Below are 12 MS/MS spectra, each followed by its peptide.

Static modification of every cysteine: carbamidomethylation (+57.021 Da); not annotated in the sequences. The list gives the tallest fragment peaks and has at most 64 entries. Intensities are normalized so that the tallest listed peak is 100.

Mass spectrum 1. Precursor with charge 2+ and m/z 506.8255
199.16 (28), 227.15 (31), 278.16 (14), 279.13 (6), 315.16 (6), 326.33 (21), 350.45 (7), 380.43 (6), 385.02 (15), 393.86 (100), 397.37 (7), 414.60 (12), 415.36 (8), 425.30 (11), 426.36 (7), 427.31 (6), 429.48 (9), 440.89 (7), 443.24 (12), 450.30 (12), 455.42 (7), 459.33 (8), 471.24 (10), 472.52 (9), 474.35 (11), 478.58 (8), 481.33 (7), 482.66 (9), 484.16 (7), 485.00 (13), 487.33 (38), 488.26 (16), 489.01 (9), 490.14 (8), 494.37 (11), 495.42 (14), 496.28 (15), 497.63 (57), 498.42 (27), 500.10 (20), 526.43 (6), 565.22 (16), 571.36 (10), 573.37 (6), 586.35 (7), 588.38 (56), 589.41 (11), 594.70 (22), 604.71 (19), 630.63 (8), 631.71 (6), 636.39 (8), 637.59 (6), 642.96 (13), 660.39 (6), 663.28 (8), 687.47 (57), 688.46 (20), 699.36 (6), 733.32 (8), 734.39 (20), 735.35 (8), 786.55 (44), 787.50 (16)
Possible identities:
#1 LIVVTPSRK - very high, 99%
Formula: C46H85N13O12
Precursor mass error: -7.5 ppm
Precursor neutral mass: 1011.636 Da
Stretches of unproven order: P6-K9
Assignments: 199.16 -> a2+, 227.15 -> b2+, 326.33 -> b3+, 393.86 -> y7++, 397.37 -> a4+, 425.30 -> b4+, 450.30 -> y8++, 487.33 -> y4+, 488.26 -> y4+ M+1, 497.63 -> precursor-H2O++, 526.43 -> b5+, 571.36 -> y5-NH3+, 588.38 -> y5+, 589.41 -> y5+ M+1, 687.47 -> y6+, 688.46 -> y6+ M+1, 786.55 -> y7+, 787.50 -> y7+ M+1

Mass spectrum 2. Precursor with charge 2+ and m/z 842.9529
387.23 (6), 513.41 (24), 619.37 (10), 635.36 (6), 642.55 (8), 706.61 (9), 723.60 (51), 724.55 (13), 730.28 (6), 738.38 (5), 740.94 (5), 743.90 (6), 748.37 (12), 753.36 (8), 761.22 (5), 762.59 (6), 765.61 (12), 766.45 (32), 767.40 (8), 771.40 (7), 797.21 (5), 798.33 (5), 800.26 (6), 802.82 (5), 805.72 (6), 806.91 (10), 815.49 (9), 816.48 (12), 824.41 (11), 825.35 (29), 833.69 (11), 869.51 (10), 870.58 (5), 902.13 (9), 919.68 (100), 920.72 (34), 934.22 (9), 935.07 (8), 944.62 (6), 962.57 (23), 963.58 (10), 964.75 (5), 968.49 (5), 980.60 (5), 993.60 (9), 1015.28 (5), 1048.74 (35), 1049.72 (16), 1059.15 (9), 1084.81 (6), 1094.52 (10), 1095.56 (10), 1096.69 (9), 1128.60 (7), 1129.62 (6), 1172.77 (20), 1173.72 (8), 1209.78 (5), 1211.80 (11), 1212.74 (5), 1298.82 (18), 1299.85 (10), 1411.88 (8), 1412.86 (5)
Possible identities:
#1 CIISYEPVPLPGLAR - very high, 99%
Formula: C77H125N19O21S
Precursor mass error: -6.3 ppm
Precursor neutral mass: 1683.891 Da
Stretches of unproven order: C1-I2, P7-V8, P9-L10, P11-R15
Assignments: 387.23 -> b3+, 513.41 -> y5+, 619.37 -> b5-H2O+, 706.61 -> y13++ or y7-NH3+, 723.60 -> y7+, 724.55 -> y7+ M+1, 738.38 -> a6+, 748.37 -> b6-H2O+, 766.45 -> b6+, 767.40 -> b6+ M+1, 805.72 -> y8-NH3+, 919.68 -> y9+, 920.72 -> y9+ M+1, 944.62 -> b8-H2O+, 962.57 -> b8+, 963.58 -> b8+ M+1, 1048.74 -> y10+, 1049.72 -> y10+ M+1, 1172.77 -> b10+, 1173.72 -> b10+ M+1, 1211.80 -> y11+, 1212.74 -> y11+ M+1, 1298.82 -> y12+, 1299.85 -> y12+ M+1, 1411.88 -> y13+, 1412.86 -> y13+ M+1

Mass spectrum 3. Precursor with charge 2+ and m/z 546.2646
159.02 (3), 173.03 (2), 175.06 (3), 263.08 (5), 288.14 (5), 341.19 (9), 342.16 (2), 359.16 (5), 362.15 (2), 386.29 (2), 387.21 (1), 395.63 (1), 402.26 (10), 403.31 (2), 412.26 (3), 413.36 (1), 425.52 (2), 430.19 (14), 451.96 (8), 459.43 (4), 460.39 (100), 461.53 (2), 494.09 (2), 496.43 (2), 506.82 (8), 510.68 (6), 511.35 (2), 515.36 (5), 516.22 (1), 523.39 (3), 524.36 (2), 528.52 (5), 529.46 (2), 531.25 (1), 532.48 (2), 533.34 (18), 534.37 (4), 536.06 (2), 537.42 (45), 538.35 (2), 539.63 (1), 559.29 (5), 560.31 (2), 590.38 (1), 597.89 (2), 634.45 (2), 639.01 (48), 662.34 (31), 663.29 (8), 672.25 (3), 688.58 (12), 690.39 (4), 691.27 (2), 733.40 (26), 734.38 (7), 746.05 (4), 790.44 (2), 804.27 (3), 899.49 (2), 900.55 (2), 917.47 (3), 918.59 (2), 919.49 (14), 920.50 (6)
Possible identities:
#1 ATWAEMNLR - very high, 99%
Formula: C47H74N14O14S
Precursor mass error: -7.6 ppm
Precursor neutral mass: 1090.515 Da
Stretches of unproven order: A1-T2
Assignments: 159.02 -> imm. W, 173.03 -> b2+, 175.06 -> y1+, 288.14 -> y2+, 341.19 -> b3-H2O+, 359.16 -> b3+, 402.26 -> y3+, 403.31 -> y3+ M+1, 412.26 -> b4-H2O+, 430.19 -> b4+, 460.39 -> y7++, 515.36 -> y4-H2O+, 516.22 -> y4-H2O+ M+1, 533.34 -> y4+, 534.37 -> y4+ M+1, 537.42 -> precursor-H2O++, 559.29 -> b5+, 560.31 -> b5+ M+1, 662.34 -> y5+, 663.29 -> y5+ M+1, 672.25 -> b6-H2O+, 690.39 -> b6+, 691.27 -> b6+ M+1, 733.40 -> y6+, 734.38 -> y6+ M+1, 804.27 -> b7+, 900.55 -> b8-NH3+, 917.47 -> b8+, 918.59 -> b8+ M+1, 919.49 -> y7+, 920.50 -> y7+ M+1

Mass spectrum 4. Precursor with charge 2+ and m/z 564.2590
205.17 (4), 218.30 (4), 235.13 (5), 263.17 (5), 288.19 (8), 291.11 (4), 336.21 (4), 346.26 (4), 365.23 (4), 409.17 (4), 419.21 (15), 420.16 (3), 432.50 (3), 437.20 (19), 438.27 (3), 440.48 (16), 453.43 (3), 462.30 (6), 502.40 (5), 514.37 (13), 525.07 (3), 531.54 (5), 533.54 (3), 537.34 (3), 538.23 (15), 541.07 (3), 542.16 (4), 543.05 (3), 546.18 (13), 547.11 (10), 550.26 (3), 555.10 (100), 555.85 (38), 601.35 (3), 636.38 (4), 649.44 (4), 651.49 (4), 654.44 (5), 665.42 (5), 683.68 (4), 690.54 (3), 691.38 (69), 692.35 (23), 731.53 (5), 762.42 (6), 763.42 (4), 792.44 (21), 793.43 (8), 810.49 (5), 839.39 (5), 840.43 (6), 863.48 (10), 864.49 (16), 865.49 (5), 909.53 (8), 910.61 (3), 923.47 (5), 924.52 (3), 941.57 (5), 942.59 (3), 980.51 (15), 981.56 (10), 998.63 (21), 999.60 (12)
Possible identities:
#1 FGMTPGFEGGK - very high, 99%
Formula: C51H74N12O15S
Precursor mass error: -7.3 ppm
Precursor neutral mass: 1126.503 Da
Stretches of unproven order: P5-G6, F7-K11
Assignments: 205.17 -> b2+, 336.21 -> b3+, 346.26 -> y7++, 409.17 -> a4+, 419.21 -> b4-H2O+, 420.16 -> b4-H2O+ M+1, 437.20 -> b4+, 438.27 -> b4+ M+1, 462.30 -> y9++, 537.34 -> y5+, 555.10 -> precursor-H2O++, 691.38 -> y7+, 692.35 -> y7+ M+1, 792.44 -> y8+, 793.43 -> y8+ M+1, 839.39 -> a8+, 923.47 -> y9+, 980.51 -> y10+, 981.56 -> y10+ M+1

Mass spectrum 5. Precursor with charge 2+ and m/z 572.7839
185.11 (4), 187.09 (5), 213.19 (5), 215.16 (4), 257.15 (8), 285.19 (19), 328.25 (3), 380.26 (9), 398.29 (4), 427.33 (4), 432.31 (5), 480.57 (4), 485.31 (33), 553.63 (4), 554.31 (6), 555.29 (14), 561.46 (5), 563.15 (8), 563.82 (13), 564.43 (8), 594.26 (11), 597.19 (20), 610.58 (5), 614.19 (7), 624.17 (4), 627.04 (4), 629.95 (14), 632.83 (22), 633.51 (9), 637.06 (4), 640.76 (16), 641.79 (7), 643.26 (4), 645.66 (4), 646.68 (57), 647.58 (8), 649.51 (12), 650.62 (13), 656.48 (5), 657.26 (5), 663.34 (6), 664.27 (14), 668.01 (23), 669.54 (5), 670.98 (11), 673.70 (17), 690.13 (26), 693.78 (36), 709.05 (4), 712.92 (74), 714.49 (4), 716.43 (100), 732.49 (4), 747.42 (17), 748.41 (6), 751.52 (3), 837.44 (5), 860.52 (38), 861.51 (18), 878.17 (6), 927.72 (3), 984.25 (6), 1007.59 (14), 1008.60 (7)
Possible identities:
#1 HFIWEWAR - very high, 99%
Formula: C57H73N15O11
Precursor mass error: -7.1 ppm
Precursor neutral mass: 1143.553 Da
Stretches of unproven order: W6-R8
Assignments: 257.15 -> a2+, 285.19 -> b2+, 380.26 -> b3-H2O+, 398.29 -> b3+, 432.31 -> y3+, 561.46 -> y4+, 563.82 -> precursor-H2O++, 747.42 -> y5+, 748.41 -> y5+ M+1, 860.52 -> y6+, 861.51 -> y6+ M+1, 1007.59 -> y7+, 1008.60 -> y7+ M+1

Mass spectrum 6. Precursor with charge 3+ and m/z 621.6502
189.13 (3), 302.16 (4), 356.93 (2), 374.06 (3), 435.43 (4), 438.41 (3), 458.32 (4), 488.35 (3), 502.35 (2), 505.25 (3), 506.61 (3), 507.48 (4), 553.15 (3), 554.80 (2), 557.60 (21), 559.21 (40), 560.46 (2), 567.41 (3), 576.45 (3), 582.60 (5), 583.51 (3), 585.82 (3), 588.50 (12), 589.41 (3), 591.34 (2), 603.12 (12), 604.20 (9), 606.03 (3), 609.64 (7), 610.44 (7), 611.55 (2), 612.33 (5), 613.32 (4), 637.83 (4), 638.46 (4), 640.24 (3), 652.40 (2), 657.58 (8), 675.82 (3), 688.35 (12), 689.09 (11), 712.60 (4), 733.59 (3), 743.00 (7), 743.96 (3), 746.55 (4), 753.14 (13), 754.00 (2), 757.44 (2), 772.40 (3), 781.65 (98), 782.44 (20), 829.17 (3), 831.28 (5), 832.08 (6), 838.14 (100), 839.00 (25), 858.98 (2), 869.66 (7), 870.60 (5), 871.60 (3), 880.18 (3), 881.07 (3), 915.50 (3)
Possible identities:
#1 GMLGETVYHYPIGGIGAK - very high, 99%
Formula: C85H131N21O24S
Precursor mass error: -5.8 ppm
Precursor neutral mass: 1861.929 Da
Stretches of unproven order: T6-V7, Y8-H9, Y10-K18
Assignments: 189.13 -> b2+, 302.16 -> b3+, 438.41 -> y9++, 488.35 -> b5+, 559.21 -> y16+++, 588.50 -> y11++, 603.12 -> y17+++, 688.35 -> b7+ or y13++, 753.14 -> y14++, 781.65 -> y15++, 838.14 -> y16++

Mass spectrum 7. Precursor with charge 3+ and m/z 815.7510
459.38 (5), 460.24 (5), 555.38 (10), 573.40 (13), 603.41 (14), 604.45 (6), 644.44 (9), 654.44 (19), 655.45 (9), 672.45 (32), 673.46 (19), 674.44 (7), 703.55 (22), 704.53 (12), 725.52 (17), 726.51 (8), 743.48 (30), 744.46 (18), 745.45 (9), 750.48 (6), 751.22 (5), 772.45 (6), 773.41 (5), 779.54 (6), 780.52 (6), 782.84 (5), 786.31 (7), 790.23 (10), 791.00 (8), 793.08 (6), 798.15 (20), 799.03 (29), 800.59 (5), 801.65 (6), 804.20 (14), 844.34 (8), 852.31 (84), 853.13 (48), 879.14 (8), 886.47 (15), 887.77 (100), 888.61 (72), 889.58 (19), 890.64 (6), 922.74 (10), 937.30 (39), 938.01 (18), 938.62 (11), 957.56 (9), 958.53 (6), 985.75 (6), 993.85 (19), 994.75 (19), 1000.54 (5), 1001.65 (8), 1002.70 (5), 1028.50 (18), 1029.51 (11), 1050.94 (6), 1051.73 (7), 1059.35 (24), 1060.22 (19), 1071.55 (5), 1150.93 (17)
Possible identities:
#1 GTAVMLVAPSAGMEEIANPFLQAK - high, 90%
Formula: C108H177N27O33S2
Precursor mass error: -5.4 ppm
Precursor neutral mass: 2444.231 Da
Stretches of unproven order: G1-V4, P9-E15, A17-N18, P19-F20, L21-K24
Assignments: 459.38 -> y4+, 460.24 -> b5+, 555.38 -> b6-H2O+, 573.40 -> b6+, 644.44 -> a7+, 654.44 -> b7-H2O+, 655.45 -> b7-H2O+ M+1, 672.45 -> b7+, 673.46 -> b7+ M+1, 703.55 -> y6+, 704.53 -> y6+ M+1, 725.52 -> b8-H2O+, 726.51 -> b8-H2O+ M+1, 743.48 -> b8+, 744.46 -> b8+ M+1, 779.54 -> b16++, 800.59 -> y7-NH3+, 852.31 -> y16++, 887.77 -> y17++, 937.30 -> y18++, 993.85 -> y19++, 1001.65 -> y9+, 1002.70 -> y9+ M+1, 1059.35 -> y20++

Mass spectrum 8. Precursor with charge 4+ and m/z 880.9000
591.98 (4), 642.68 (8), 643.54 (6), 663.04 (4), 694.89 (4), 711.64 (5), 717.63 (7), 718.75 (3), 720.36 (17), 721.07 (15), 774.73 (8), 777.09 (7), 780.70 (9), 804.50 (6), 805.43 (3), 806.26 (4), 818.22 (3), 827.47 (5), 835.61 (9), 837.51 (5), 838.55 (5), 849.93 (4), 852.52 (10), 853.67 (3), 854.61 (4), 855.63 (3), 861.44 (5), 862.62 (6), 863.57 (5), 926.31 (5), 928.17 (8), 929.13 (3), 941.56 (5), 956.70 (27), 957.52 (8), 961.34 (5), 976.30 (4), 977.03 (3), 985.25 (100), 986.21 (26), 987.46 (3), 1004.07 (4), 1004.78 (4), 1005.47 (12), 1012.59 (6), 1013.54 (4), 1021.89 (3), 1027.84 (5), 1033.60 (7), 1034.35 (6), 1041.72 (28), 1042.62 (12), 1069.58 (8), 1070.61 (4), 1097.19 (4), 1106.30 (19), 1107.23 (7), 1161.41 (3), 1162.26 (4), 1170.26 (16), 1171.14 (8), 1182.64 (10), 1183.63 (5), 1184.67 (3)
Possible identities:
#1 AALNAAEDGQAGIQELGGNATMLFYHSEEGNEGR - high, 90%
Formula: C147H226N44O55S
Precursor mass error: -7.2 ppm
Precursor neutral mass: 3519.571 Da
Stretches of unproven order: A1-Q10, G18-A20, T21-R34
Assignments: 720.36 -> b15++, 780.70 -> y21+++, 835.61 -> y14++, 941.56 -> b10+, 956.70 -> y17++, 985.25 -> y18++, 1012.59 -> b11+, 1013.54 -> b11+ M+1, 1041.72 -> y19++, 1069.58 -> b12+, 1070.61 -> b12+ M+1, 1106.30 -> y20++, 1170.26 -> y21++, 1182.64 -> b13+, 1183.63 -> b13+ M+1

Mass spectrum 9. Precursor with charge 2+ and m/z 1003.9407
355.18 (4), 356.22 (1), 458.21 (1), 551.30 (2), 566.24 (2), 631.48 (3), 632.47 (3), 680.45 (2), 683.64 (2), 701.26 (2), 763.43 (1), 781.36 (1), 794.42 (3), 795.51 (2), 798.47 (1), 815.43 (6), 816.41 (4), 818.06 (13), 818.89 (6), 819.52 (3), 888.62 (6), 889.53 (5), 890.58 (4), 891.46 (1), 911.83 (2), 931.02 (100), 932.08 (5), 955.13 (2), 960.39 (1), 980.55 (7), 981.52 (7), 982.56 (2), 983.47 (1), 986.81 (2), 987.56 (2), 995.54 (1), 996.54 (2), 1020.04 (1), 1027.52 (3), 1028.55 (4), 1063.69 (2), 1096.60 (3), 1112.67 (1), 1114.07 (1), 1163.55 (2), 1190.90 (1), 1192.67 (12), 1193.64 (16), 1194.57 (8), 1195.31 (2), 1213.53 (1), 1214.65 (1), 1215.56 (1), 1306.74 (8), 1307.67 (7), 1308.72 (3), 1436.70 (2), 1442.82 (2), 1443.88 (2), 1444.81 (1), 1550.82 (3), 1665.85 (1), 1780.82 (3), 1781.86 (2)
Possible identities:
#1 VKDDNENPDWNETFGAR - high, 90%
Formula: C85H123N25O32
Precursor mass error: -4.9 ppm
Precursor neutral mass: 2005.867 Da
Stretches of unproven order: V1-E6, P8-D9, T13-R17
Assignments: 551.30 -> y5+, 680.45 -> y6+, 701.26 -> b6+, 794.42 -> y7+, 815.43 -> b7+, 980.55 -> y8+, 1027.52 -> b9+, 1192.67 -> y10+, 1306.74 -> y11+, 1307.67 -> y11+ M+1

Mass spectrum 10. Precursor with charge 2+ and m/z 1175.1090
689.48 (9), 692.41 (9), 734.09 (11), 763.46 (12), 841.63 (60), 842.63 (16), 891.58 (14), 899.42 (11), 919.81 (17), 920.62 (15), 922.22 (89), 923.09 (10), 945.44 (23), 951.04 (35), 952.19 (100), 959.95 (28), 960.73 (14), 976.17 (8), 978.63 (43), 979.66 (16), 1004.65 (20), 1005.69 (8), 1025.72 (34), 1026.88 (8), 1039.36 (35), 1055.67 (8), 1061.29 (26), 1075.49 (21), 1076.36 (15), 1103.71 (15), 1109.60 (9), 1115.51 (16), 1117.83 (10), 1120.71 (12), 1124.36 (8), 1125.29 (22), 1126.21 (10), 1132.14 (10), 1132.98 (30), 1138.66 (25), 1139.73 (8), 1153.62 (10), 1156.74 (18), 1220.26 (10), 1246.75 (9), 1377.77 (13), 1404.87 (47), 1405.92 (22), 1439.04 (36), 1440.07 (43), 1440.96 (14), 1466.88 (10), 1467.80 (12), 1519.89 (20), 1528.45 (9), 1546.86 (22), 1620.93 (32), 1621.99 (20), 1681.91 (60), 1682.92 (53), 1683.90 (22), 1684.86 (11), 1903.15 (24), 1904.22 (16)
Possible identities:
#1 VEAFPGKTDGMLVIQAGYSPLR - very high, 99%
Formula: C106H169N27O31S
Precursor mass error: -7.0 ppm
Precursor neutral mass: 2348.203 Da
Stretches of unproven order: V1-E2, P5-K7, G10-L12, G17-R22
Assignments: 692.41 -> y6+, 763.46 -> y7+, 891.58 -> y8+, 945.44 -> b9+, 952.19 -> y18++, 1004.65 -> y9+, 1005.69 -> y9+ M+1, 1025.72 -> y19++, 1061.29 -> y20++, 1103.71 -> y10+, 1115.51 -> b11-H2O+, 1246.75 -> b12+, 1404.87 -> y13+, 1405.92 -> y13+ M+1, 1519.89 -> y14+, 1620.93 -> y15+, 1621.99 -> y15+ M+1, 1903.15 -> y18+, 1904.22 -> y18+ M+1

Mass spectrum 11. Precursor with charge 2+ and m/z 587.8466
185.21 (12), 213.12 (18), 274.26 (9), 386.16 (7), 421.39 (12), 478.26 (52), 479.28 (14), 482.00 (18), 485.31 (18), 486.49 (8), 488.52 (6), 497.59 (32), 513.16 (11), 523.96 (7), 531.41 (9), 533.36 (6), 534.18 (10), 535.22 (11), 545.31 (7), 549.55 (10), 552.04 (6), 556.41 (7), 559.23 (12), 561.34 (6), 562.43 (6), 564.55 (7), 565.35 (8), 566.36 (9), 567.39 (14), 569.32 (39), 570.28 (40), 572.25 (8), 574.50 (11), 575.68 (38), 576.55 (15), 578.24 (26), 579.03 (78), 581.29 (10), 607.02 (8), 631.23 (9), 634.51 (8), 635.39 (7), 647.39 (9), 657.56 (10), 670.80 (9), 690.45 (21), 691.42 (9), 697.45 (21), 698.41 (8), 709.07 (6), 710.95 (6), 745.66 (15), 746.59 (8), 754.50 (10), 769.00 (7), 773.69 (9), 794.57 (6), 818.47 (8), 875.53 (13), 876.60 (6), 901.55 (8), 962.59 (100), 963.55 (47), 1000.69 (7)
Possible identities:
#1 LVSGQVIGFVR - very high, 99%
Formula: C54H91N15O14
Precursor mass error: -7.1 ppm
Precursor neutral mass: 1173.679 Da
Stretches of unproven order: V6-I7
Assignments: 185.21 -> a2+, 213.12 -> b2+, 274.26 -> y2+, 421.39 -> y3+, 478.26 -> y4+, 479.28 -> y4+ M+1, 482.00 -> y9++, 485.31 -> b5+, 531.41 -> y10++, 556.41 -> a6+, 566.36 -> b6-H2O+, 567.39 -> b6-NH3+, 579.03 -> precursor-H2O++, 690.45 -> y6+, 691.42 -> y6+ M+1, 697.45 -> b7+, 698.41 -> b7+ M+1, 754.50 -> b8+, 818.47 -> y7+, 875.53 -> y8+, 876.60 -> y8+ M+1, 901.55 -> b9+, 962.59 -> y9+, 963.55 -> y9+ M+1, 1000.69 -> b10+

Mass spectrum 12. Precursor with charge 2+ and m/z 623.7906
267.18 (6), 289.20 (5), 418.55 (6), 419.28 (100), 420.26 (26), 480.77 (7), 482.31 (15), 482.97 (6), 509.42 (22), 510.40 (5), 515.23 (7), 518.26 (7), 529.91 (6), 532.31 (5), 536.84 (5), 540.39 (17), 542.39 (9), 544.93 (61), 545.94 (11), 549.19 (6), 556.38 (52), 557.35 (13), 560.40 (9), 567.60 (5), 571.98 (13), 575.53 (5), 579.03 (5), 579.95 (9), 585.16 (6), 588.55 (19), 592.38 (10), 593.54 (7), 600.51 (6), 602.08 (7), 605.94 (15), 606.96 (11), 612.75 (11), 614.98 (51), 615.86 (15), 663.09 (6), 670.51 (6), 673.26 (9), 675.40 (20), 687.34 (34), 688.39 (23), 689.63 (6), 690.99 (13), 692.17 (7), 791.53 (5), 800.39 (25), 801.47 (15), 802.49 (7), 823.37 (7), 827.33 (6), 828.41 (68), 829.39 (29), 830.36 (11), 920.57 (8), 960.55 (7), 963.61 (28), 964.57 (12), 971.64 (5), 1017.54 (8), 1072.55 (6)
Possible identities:
#1 ASAGCIMHPFR - very high, 99%
Formula: C53H83N17O14S2
Precursor mass error: -6.4 ppm
Precursor neutral mass: 1245.567 Da
Stretches of unproven order: P9-F10
Assignments: 419.28 -> y3+, 420.26 -> y3+ M+1, 480.77 -> y7++, 509.42 -> y8++, 532.31 -> a6+, 544.93 -> y9++, 556.38 -> y4+, 557.35 -> y4+ M+1, 560.40 -> b6+, 588.55 -> y10++, 614.98 -> precursor-H2O++, 673.26 -> b7-H2O+, 687.34 -> y5+, 800.39 -> y6+, 801.47 -> y6+ M+1, 828.41 -> b8+, 829.39 -> b8+ M+1, 960.55 -> y7+, 1017.54 -> y8+, 1072.55 -> b10+

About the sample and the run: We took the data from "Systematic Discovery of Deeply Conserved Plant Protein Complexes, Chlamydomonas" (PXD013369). Taxonomy: Chlamydomonas reinhardtii. Conditions of this sample: run type: fraction series; strain: UTEX 2337 (cell wall-less); material: whole cells; extract: nuclear extract (CelLytic PN kit); method: size exclusion fractionation (BioSep-SEC-s4000), Orbitrap Fusion; fraction: 34. Protein cleavage by trypsin. Low-resolution MS/MS; allow 0.5 m/z on fragment masses.